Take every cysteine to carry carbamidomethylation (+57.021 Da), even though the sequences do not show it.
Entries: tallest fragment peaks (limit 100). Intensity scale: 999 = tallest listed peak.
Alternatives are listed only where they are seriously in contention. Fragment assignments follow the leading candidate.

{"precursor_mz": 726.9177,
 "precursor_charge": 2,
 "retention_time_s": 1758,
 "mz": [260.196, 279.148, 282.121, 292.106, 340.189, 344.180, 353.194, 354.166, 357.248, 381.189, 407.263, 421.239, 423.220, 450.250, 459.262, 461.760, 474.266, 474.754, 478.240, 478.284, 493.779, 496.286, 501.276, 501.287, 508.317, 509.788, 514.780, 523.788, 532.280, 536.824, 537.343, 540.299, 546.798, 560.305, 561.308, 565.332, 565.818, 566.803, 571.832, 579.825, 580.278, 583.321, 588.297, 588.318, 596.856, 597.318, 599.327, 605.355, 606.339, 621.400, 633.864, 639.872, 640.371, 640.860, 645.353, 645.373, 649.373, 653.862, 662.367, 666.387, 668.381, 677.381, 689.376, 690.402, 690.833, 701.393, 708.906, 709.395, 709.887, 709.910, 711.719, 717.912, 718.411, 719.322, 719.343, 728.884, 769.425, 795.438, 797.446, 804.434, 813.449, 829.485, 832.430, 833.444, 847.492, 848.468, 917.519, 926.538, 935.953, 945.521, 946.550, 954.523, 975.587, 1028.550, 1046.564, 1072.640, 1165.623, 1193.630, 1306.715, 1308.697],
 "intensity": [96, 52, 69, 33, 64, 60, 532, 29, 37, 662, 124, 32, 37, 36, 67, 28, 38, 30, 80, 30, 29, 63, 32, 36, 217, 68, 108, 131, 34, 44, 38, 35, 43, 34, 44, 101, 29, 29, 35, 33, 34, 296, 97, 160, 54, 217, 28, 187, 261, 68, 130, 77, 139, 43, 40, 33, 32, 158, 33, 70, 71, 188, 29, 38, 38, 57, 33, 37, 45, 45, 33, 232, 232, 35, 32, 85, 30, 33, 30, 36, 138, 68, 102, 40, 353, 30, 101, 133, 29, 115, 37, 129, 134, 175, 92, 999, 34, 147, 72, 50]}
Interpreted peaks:
260.20,y2 +LK
407.26,y3 +F
508.32,y4 +T
621.40,y5 +I
847.49,y7 +PE
975.59,y8 +K
1072.64,y9 +P
536.82,y9 2+
605.36,y10 2+ +H
633.86,y11 2+ +G
677.38,y12 2+ +S
381.19,b4
478.24,b5 +P
606.34,b6 +K
832.43,b8 +PE
945.52,b9 +I
1046.56,b10 +T
523.79,b10 2+
1193.63,b11 +F
597.32,b11 2+
1306.72,b12 +L
653.86,b12 2+
829.49,y7-H2O
668.38,y12-H2O 2+
588.32,b6-H2O
1028.55,b10-H2O
514.78,b10-H2O 2+
645.35,b12-NH3 2+
353.19,a4
450.25,a5
804.43,a8
917.52,a9
717.91,precursor-H2O 2+
282.12,internal-SGH
340.19,internal-PEI
344.18,internal-EIT
565.33,internal-PKPEI
666.39,internal-PKPEIT
718.41,precursor-H2O 2+ M+1
Suggested sequence: VSGHPKPEITFLK
Confidence in the match: 99%
Mass error: +5.0 ppm | Backbone bonds with an ion: 11 of 12 | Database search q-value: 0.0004 | Neutral mass: 1451.821 Da | Residues whose order the peaks leave open: P7-E8

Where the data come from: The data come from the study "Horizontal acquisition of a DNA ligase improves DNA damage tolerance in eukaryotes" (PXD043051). The sample material stems from Adineta vaga. Recorded for this sample: material: whole animal soluble protein extract. Proteolysis was carried out with trypsin. Instrument = timsTOF Pro.